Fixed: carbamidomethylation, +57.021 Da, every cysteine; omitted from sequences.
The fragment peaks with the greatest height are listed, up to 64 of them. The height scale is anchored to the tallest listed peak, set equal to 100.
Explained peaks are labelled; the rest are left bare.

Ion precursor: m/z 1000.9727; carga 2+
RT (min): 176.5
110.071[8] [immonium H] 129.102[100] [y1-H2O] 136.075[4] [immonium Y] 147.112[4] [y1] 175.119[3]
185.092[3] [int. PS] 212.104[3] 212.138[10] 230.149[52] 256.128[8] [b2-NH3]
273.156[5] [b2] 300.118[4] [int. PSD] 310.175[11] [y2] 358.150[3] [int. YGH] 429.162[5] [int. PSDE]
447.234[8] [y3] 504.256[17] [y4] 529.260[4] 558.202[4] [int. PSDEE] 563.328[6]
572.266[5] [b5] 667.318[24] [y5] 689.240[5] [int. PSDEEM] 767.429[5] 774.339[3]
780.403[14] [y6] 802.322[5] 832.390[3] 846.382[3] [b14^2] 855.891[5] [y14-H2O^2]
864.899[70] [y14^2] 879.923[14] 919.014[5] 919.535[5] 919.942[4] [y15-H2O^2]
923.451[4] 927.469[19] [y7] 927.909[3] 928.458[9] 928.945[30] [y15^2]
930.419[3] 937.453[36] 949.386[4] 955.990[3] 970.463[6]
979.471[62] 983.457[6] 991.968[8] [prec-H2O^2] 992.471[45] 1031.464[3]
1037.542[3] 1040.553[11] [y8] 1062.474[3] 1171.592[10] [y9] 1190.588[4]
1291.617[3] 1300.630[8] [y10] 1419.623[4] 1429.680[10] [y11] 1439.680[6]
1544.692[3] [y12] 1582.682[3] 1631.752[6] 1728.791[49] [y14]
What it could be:
- (carb)-TKPSDEEMLFIYGHYK (99%)
Modified residues: carbamylation on the N-terminus | Chemical formula: C91H133N21O28S | Calculated mass: 1999.9350 Da | Matched intensity: 58% | Bonds covered: 14 of 15 | Protein match: Acyl-CoA-binding protein (DBI, P07108) | Neutral mass: 1999.931 Da

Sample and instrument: Taxon: Homo sapiens. The proteins had been digested by trypsin. The spectra were recorded with HCD fragmentation.